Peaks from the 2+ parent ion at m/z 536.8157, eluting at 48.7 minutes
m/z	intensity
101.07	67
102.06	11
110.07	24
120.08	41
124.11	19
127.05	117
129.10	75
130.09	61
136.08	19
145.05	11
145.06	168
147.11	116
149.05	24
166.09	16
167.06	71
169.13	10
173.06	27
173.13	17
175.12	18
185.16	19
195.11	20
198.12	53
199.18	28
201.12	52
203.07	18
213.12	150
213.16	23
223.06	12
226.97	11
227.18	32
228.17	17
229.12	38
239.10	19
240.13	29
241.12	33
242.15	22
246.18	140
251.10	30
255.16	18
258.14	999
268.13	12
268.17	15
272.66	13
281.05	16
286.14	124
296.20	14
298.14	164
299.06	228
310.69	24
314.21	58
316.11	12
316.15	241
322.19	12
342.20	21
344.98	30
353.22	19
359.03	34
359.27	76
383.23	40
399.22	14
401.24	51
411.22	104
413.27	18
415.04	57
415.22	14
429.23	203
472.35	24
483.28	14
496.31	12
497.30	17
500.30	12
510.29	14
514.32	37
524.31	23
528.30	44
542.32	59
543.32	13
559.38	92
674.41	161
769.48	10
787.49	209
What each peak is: 147.11 [y1 +K] | 246.18 [y2 +V] | 359.27 [y3 +L] | 472.35 [y4 +L] | 559.38 [y5 +S] | 674.41 [y6 +D] | 787.49 [y7 +L] | 173.06 [b1 +[Carbamidomethyl]-D] | 286.14 [b2 +L] | 399.22 [b3 +L] | 129.10 [y1-H2O] | 130.09 [y1-NH3] | 228.17 [y2-H2O] | 769.48 [y7-H2O] | 268.13 [b2-H2O] | 145.06 [a1] | 258.14 [a2] | 528.30 [precursor-NH3^2] | 173.13 [internal SL-CO] | 199.18 [internal LL-CO] | 201.12 [internal SL] | 203.07 [internal DS] | 227.18 [internal LL] | 229.12 [internal LD] | 296.20 [internal SLL-H2O] | 298.14 [internal LDS-H2O] | 314.21 [internal SLL] | 316.15 [internal LDS] | 342.20 [internal LLD] | 413.27 [internal SLLV] | 429.23 [internal LLDS]
Rank 1: [Carbamidomethyl]-DLLDSLLVK (confidence 0.75) / D[Carbamidomethyl]LLDSLLVK (confidence 0.10)
Measured neutral mass: 1071.617 Da

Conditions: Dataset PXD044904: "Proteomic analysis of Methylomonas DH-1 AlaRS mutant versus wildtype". Biological source: Methylomonas sp. Sample details: strain: DH-1; material: cells; medium: nitrate mineral salts medium with 20% methane. Protein cleavage by trypsin. Fragmentation was carried out by HCD, with Q Exactive Plus as the instrument.